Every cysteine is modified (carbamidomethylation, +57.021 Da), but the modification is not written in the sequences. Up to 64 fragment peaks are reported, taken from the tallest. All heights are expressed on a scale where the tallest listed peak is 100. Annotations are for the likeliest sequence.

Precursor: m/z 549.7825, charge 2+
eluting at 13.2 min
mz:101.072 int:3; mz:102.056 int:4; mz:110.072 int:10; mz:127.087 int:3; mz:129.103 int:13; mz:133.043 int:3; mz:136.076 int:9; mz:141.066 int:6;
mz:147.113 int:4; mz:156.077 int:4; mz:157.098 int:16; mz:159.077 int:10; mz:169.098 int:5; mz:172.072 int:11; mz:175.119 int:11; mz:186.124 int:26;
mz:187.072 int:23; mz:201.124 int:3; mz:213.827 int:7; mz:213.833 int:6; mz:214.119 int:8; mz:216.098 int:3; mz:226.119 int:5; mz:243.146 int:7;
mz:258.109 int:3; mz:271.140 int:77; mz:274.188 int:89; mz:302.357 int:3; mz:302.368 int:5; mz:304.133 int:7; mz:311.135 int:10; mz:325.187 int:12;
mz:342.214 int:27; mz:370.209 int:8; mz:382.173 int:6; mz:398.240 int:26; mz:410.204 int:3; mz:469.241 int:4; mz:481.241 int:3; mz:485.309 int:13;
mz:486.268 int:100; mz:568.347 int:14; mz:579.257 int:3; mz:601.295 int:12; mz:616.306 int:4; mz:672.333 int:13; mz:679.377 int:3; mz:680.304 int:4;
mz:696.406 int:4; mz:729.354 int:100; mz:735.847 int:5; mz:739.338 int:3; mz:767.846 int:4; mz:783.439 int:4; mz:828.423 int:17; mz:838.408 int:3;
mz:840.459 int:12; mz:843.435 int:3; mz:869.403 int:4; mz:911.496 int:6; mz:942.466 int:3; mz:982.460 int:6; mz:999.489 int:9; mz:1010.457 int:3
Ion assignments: 175.119: y1, 274.188: y2, 486.268: y4, 601.295: y5, 672.333: y6, 729.354: y7, 828.423: y8, 942.466: y9, 999.489: y10, 157.098: b2, 271.140: b3, 370.209: b4, 469.241: y4-NH3, 982.460: y10-NH3, 410.204: b5-NH3, 481.241: b6-NH3, 129.103: a2, 243.146: a3, 342.214: a4, 159.077: AD-CO internal, 172.072: GN internal, 186.124: NV-CO internal, 187.072: AD internal, 214.119: NV internal
Ranked matches:
  VGNVGADPDVR (confidence 0.99)
Modifications: none
Formula: C45H75N15O17
Monoisotopic mass: 1097.5465 Da
Mass error: +3.6 ppm
Explained intensity: 71%
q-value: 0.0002
Stretches of unproven order: P8-D9

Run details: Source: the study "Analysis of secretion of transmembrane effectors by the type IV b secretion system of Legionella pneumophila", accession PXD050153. Material from Legionella pneumophila was analysed. The protease used was trypsin. Instrument and fragmentation method: Q Exactive, HCD.